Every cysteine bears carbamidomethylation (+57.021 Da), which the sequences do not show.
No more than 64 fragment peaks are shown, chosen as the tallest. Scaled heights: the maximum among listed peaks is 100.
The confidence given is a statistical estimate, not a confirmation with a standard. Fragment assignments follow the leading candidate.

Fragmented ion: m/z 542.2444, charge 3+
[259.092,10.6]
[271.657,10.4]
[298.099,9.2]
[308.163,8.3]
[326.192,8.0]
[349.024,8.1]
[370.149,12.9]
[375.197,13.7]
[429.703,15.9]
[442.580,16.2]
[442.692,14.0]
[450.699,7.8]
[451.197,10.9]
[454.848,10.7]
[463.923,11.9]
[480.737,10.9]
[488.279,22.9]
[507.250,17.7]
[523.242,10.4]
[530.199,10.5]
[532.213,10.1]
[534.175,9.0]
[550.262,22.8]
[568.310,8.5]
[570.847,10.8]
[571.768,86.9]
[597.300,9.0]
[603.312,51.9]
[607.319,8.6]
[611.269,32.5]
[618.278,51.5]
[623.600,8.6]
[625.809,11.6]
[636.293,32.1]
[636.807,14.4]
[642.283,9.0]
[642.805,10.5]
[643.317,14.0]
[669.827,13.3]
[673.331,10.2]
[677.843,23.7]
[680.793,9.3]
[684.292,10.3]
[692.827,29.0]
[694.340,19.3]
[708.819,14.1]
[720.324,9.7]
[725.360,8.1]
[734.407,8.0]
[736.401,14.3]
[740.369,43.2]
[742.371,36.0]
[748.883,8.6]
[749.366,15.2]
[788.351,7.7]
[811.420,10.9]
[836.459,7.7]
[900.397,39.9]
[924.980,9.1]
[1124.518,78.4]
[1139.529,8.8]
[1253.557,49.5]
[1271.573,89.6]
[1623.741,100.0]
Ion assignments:
  259.09 internal EE
  298.10 internal CH
  375.20 y(3)
  450.70 y(7)²⁺
  488.28 y(4)
  507.25 y(8)²⁺
  571.77 y(9)²⁺
  603.31 y(5)
  636.29 y(10)²⁺
  692.83 y(11)²⁺
  740.37 y(6)
  900.40 y(7)
  1124.52 y(9)-H2O
  1253.56 y(10)-H2O
  1271.57 y(10)
Putative peptide: [Gln->pyro-Glu]-QELEEICHDLEAR
Confidence in the match: 0.99
Calculated mass: 1623.7199 Da | Bonds covered: 9 of 12 | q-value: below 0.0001 | Protein match: Myosin-9 (Myh9, Q8VDD5) | Position in protein: 911-923 | Protein's organism: Mus musculus

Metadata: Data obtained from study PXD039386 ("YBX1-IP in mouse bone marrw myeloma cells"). Sample organism: Mus musculus. Recorded for this sample: material: bone marrow myeloma cells; treatment: immunoprecipitation with anti-YBX1 antibody; extract: YBX1 immunoprecipitate, in-gel trypsin digest. Enzyme used for proteolysis: trypsin. Acquisition details: instrument Q Exactive HF, fragmentation CID.